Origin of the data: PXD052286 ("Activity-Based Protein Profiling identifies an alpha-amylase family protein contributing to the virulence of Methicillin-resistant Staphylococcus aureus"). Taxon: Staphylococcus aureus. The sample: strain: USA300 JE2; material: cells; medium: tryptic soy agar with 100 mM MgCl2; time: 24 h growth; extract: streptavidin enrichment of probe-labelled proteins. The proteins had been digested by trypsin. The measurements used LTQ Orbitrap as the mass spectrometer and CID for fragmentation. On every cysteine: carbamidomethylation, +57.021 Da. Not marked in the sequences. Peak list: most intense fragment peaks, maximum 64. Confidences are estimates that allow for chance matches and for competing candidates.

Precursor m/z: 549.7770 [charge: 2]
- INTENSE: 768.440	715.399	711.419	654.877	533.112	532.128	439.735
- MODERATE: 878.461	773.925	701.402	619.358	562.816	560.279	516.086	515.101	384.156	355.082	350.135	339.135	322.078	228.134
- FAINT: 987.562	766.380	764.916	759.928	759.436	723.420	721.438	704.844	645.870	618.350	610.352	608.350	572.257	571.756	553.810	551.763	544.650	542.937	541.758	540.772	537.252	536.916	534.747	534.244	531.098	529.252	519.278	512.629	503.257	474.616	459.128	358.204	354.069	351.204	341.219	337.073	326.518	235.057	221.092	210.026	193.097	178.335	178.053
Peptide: GYYPVSVDAK (prob. 99%)
Theoretical neutral mass: 1097.5393 Da
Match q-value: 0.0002
Assignments:
193.097 → a(2)
221.092 → b(2)
358.204 → y(7)^2
384.156 → b(3)
439.735 → y(8)^2
519.278 → y(5)
540.772 → precursor-H2O^2
618.350 → y(6)
715.399 → y(7)
766.380 → b(7)
878.461 → y(8)